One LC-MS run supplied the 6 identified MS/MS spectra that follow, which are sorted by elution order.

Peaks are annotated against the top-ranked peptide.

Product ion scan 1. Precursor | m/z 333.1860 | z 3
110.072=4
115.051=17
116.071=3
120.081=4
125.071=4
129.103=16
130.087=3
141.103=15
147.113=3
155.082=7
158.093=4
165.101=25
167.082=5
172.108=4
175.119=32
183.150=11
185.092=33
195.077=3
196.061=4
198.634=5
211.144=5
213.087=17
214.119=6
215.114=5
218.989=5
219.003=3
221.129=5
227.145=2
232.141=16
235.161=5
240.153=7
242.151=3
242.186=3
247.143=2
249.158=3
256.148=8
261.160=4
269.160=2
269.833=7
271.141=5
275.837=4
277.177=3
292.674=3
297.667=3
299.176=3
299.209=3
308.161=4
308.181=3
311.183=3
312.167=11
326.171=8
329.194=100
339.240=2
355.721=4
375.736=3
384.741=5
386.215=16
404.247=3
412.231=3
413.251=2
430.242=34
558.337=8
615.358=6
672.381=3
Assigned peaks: 175.119 (y1 +R) | 232.141 (y2 +G) | 329.194 (y3 +P) | 165.101 (y3(2+)) | 430.242 (y4 +T) | 672.381 (y5 +K[GG]) | 213.087 (b2 +DP) | 326.171 (b3 +L) | 158.093 (y1-NH3) | 215.114 (y2-NH3) | 311.183 (y3-H2O) | 312.167 (y3-NH3) | 412.231 (y4-H2O) | 195.077 (b2-H2O) | 308.161 (b3-H2O) | 185.092 (a2) | 155.082 (PG internal) | 183.150 (PL-CO internal) | 211.144 (PL internal)
Proposed sequence: DPLK[GG]TPGR, probability 99%
Chemical formula: C42H72N14O14 | Theoretical neutral mass: 996.5352 Da | Bond coverage: 6 of 7 | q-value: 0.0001 | Precursor neutral mass: 996.536 Da

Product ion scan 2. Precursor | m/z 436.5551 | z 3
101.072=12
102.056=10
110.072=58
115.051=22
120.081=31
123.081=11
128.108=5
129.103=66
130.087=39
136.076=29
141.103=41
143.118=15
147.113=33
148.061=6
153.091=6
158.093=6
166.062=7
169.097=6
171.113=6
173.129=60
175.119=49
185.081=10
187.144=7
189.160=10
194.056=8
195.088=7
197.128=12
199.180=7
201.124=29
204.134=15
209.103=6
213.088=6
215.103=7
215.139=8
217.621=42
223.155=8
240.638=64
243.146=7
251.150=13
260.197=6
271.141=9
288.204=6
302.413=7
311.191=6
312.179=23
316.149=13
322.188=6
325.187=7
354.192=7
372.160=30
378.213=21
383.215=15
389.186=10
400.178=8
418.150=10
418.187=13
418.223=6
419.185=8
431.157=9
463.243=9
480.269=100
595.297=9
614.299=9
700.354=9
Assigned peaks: 175.119 (y1 +R) | 312.179 (y2 +H) | 383.215 (y3 +A) | 480.269 (y4 +P) | 240.638 (y4(2+)) | 595.297 (y5 +D) | 372.160 (b3 +[Gln->pyro-Glu]-QLM[Oxidation]) | 614.299 (b4 +K[GG]) | 158.093 (y1-NH3) | 463.243 (y4-NH3) | 197.128 (a2) | 101.072 (Imm-Q) | 110.072 (Imm-H)
Proposed sequence: [Gln->pyro-Glu]-QLM[Oxidation]K[GG]VDPAHR, probability 99%
Chemical formula: C55H90N18O17S | Theoretical neutral mass: 1306.6452 Da | Bond coverage: 7 of 9 | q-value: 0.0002 | Precursor neutral mass: 1306.643 Da

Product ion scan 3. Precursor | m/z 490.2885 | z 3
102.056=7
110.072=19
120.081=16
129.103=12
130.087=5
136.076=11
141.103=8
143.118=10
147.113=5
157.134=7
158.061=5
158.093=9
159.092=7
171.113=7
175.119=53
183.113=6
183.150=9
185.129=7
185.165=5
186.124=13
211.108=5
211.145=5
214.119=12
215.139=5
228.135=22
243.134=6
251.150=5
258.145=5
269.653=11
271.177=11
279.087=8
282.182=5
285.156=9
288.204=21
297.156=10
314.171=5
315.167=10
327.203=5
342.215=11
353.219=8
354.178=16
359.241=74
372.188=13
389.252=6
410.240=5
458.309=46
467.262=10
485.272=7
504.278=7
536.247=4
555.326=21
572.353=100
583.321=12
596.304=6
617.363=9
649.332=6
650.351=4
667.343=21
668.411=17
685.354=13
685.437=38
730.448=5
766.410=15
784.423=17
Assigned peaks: 175.119 (y1 +R) | 288.204 (y2 +L) | 359.241 (y3 +A) | 458.309 (y4 +V) | 572.353 (y5 +N) | 685.437 (y6 +L) | 372.188 (b2 +EK[GG]) | 485.272 (b3 +L) | 685.354 (b5 +EA) | 784.423 (b6 +V) | 158.093 (y1-NH3) | 271.177 (y2-NH3) | 342.215 (y3-NH3) | 555.326 (y5-NH3) | 668.411 (y6-NH3) | 354.178 (b2-H2O) | 467.262 (b3-H2O) | 596.304 (b4-H2O) | 667.343 (b5-H2O) | 766.410 (b6-H2O) | 102.056 (a1) | 143.118 (AV-CO internal) | 157.134 (AL-CO internal) | 171.113 (AV internal) | 185.129 (AL internal) | 186.124 (NV-CO internal) | 214.119 (NV internal) | 215.139 (LE-CO internal) | 228.135 (LN internal) | 243.134 (LE internal) | 285.156 (NVA internal) | 314.171 (LEA internal) | 327.203 (VLN internal)
Proposed sequence: EK[GG]LEAVLNVALR, probability 99%
Chemical formula: C64H113N19O20 | Theoretical neutral mass: 1467.8409 Da | Bond coverage: 9 of 11 | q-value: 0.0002 | Precursor neutral mass: 1467.844 Da

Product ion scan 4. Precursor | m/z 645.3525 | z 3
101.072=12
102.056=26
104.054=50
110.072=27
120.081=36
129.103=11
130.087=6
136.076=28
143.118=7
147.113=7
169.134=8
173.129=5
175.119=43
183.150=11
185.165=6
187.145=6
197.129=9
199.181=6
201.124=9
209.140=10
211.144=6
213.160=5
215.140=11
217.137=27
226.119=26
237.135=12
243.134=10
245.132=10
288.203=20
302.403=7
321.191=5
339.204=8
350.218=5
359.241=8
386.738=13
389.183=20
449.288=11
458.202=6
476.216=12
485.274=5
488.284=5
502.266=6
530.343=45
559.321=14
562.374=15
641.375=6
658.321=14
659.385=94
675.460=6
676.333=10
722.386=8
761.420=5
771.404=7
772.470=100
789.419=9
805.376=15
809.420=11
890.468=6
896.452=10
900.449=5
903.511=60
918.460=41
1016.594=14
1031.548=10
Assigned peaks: 175.119 (y1 +R) | 288.203 (y2 +L) | 530.343 (y3 +K[GG]) | 659.385 (y4 +E) | 772.470 (y5 +L) | 386.738 (y5(2+)) | 903.511 (y6 +M) | 1016.594 (y7 +I) | 211.144 (b2 +LP) | 339.204 (b3 +Q) | 502.266 (b4 +Y) | 676.333 (b6 +SS) | 789.419 (b7 +L) | 918.460 (b8 +E) | 1031.548 (b9 +I) | 641.375 (y4-H2O) | 321.191 (b3-H2O) | 658.321 (b6-H2O) | 771.404 (b7-H2O) | 900.449 (b8-H2O) | 183.150 (a2) | 761.420 (a7) | 890.468 (a8) | 173.129 (SL-CO internal) | 201.124 (SL internal) | 215.140 (LE-CO internal) | 217.137 (IM-CO internal) | 226.119 (PQ internal) | 243.134 (LE internal) | 245.132 (IM internal) | 389.183 (PQY internal) | 476.216 (PQYS internal) | 485.274 (LEK[GG] internal) | 101.072 (Imm-Q) | 102.056 (Imm-E) | 104.054 (Imm-M) | 136.076 (Imm-Y)
Proposed sequence: LPQYSSLEIMLEK[GG]LR, probability 99%
Chemical formula: C86H144N22O26S | Theoretical neutral mass: 1933.0343 Da | Bond coverage: 12 of 14 | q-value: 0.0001 | Precursor neutral mass: 1933.036 Da
Probable co-eluting peptide: HVLVILTDM[Oxidation]SSYAEALR, 3+, precursor 645.34. Ions: 237.135 (b2) | 350.218 (b3) | 359.241 (y3) | 449.288 (b4) | 488.284 (y4) | 559.321 (y5) | 562.374 (b5) | 675.460 (b6) | 722.386 (y6) | 809.420 (y7) | 896.452 (y8)

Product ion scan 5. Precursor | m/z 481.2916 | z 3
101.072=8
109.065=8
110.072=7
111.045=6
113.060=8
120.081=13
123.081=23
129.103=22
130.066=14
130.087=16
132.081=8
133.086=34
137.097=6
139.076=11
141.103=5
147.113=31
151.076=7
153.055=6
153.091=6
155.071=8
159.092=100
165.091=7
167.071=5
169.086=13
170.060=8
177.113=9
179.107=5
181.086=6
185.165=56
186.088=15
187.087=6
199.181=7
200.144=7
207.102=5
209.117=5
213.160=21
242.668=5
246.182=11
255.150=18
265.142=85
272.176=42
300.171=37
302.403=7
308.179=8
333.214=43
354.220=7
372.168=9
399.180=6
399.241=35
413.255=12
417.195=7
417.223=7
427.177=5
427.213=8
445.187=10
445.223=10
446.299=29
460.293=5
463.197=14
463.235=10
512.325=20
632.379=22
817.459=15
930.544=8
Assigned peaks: 147.113 (y1 +K) | 246.182 (y2 +V) | 333.214 (y3 +S) | 446.299 (y4 +I) | 632.379 (y5 +W) | 817.459 (y7 +GQ) | 930.544 (y8 +I) | 213.160 (b2 +VI) | 399.241 (b3 +W) | 512.325 (b4 +L) | 129.103 (y1-H2O) | 130.087 (y1-NH3) | 308.179 (y5-NH3(2+)) | 185.165 (a2) | 186.088 (GQ internal) | 272.176 (IW-CO internal) | 300.171 (IW internal) | 372.168 (GQW internal) | 413.255 (IWL internal) | 101.072 (Imm-Q) | 159.092 (Imm-W)
Proposed sequence: VIWLIGQWISVK, probability 99%
Chemical formula: C72H112N16O15 | Theoretical neutral mass: 1440.8493 Da | Bond coverage: 9 of 11 | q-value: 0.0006 | Precursor neutral mass: 1440.853 Da

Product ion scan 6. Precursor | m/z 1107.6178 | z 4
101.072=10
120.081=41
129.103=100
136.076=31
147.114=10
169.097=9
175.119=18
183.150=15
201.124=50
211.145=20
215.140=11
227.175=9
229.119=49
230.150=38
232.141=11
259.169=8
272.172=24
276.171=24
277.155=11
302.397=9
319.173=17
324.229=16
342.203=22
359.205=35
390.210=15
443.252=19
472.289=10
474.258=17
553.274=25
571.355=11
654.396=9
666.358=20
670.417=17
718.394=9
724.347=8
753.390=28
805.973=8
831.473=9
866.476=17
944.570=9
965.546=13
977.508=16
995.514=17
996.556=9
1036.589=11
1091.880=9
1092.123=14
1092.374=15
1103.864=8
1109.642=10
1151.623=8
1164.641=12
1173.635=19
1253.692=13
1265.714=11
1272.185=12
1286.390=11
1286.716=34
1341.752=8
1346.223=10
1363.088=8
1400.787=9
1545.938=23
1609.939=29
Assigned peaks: 175.119 (y1 +R) | 272.172 (y2 +P) | 359.205 (y3 +S) | 472.289 (y4 +L) | 718.394 (y6 +M[Oxidation]V) | 831.473 (y7 +L) | 944.570 (y8 +L) | 1173.635 (y10 +ND) | 1286.716 (y11 +L) | 1609.939 (y14 +PLL) | 229.119 (b2 +DI) | 342.203 (b3 +I) | 443.252 (b4 +T) | 670.417 (b6 +KV) | 1272.185 (b21(2+)) | 654.396 (y6-CH4SO) | 1109.642 (y10-CH4SO) | 1545.938 (y14-CH4SO) | 1341.752 (b12-H2O) | 866.476 (b15-H2O(2+)) | 201.124 (a2) | 183.150 (PL-CO internal) | 211.145 (PL internal) | 215.140 (IT internal) | 227.175 (II internal) | 230.150 (TK internal) | 276.171 (FK internal) | 277.155 (LY internal) | 324.229 (PLL internal) | 101.072 (Imm-Q) | 120.081 (Imm-F) | 136.076 (Imm-Y)
Proposed sequence: DIITKVANVELYYRAIQFYLEFKPLLLNDLLM[Oxidation]VLSPR, probability 90%
Chemical formula: C209H332N48O55S | Theoretical neutral mass: 4426.4378 Da | Bond coverage: 15 of 36 | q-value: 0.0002 | Precursor neutral mass: 4426.442 Da

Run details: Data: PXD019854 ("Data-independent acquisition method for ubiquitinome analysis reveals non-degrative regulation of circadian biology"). Sample from Homo sapiens. Enzyme: trypsin. MS instrument: Q Exactive | fragmentation: HCD.